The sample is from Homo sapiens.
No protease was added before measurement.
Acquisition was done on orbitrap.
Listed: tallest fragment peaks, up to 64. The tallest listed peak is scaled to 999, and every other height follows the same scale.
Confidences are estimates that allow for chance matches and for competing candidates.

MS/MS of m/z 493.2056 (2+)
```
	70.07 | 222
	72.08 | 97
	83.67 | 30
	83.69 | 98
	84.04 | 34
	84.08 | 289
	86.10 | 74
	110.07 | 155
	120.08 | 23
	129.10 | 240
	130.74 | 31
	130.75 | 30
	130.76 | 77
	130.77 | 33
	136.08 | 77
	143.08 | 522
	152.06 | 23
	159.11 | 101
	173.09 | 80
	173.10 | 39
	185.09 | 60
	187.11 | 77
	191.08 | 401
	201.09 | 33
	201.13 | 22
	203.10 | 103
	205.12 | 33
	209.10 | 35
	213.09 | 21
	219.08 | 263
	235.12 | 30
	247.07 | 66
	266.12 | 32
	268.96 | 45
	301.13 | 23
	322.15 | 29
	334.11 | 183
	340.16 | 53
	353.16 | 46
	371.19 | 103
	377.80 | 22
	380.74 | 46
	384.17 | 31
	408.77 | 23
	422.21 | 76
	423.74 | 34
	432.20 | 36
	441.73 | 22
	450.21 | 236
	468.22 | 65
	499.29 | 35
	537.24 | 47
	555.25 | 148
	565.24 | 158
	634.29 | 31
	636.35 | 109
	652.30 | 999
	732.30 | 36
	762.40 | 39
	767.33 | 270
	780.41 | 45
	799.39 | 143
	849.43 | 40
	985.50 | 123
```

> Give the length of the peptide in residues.
10 amino acid residues.

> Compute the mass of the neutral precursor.
984.397 Da [(m/z − 1.00728) × 2].

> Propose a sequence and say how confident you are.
{"SMDPSGAHPS": "high"}

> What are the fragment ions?
70.07 -> P immonium | 110.07 -> H immonium | 185.09 -> y2-H2O | 191.08 -> a2 | 203.10 -> y2 | 209.10 -> int(AH) | 213.09 -> int(DP) | 219.08 -> b2 | 235.12 -> int(HP) | 247.07 -> int(MD) | 266.12 -> int(GAH) | 322.15 -> y3-H2O | 334.11 -> b3 | 340.16 -> y3 | 353.16 -> int(SGAH) | 384.17 -> y8²⁺ | 450.21 -> y5-H2O | 468.22 -> y5 | 537.24 -> y6-H2O | 555.25 -> y6 | 634.29 -> y7-H2O | 652.30 -> y7 | 767.33 -> y8

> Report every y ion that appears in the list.
y2, y3, y5, y6, y7 and y8.

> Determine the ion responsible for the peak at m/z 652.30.
m/z 652.30 is labelled y7, which refers to the last 7 residues (PSGAHPS), charge 1+.

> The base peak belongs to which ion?
Assignment for m/z 652.30: y7, i.e. the last 7 residues (PSGAHPS), charge 1+.

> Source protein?
KH domain-containing, RNA-binding, signal transduction-associated protein 1 (KHDRBS1, Q07666), residues 20 to 29.